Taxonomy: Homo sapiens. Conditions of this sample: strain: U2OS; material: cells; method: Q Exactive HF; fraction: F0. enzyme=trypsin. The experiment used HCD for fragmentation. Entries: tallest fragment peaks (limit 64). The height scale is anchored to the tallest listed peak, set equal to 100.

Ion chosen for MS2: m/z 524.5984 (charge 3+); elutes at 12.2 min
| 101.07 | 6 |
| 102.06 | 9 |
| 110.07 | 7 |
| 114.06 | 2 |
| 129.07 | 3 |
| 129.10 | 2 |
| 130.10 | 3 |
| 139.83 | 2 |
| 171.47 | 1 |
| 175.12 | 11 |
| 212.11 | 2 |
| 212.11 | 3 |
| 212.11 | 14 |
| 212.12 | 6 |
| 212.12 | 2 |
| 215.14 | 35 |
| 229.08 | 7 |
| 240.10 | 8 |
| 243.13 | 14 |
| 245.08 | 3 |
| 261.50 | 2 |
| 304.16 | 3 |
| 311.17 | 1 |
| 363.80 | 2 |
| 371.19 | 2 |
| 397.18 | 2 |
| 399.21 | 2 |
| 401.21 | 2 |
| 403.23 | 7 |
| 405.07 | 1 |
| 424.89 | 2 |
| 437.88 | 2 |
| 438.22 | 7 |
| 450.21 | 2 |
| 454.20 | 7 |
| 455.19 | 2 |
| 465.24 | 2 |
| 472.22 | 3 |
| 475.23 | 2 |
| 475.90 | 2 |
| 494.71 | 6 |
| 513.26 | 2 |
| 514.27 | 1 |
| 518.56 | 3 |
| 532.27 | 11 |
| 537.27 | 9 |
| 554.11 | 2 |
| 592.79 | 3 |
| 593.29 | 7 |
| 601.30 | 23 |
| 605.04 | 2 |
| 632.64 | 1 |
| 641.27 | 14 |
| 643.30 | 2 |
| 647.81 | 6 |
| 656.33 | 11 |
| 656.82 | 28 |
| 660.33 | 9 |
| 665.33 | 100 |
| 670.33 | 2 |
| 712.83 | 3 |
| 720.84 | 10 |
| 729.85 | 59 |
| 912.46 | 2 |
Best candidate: LEQQRQEQEVER (99%)
Modifications: none
Molecular formula: C63H106N22O25
Monoisotopic mass: 1570.7699 Da
Error: +2.2 ppm
Bonds covered: 9 of 11
Order not fixed by the main ion series: R5-E7
Assigned peaks: Imm-Q at 101.07; Imm-E at 102.06; y1 at 175.12; a2 at 215.14; b2 at 243.13; y2 at 304.16; b3 at 371.19; y3 at 403.23; y7-H2O^2+ at 450.21; y4 at 532.27; y8^2+ at 537.27; y9-NH3^2+ at 592.79; y9^2+ at 601.30; y5-NH3 at 643.30; y10-H2O^2+ at 656.33; y10-NH3^2+ at 656.82; y5 at 660.33; y10^2+ at 665.33; y11-H2O^2+ at 720.84; y11^2+ at 729.85; b7 at 912.46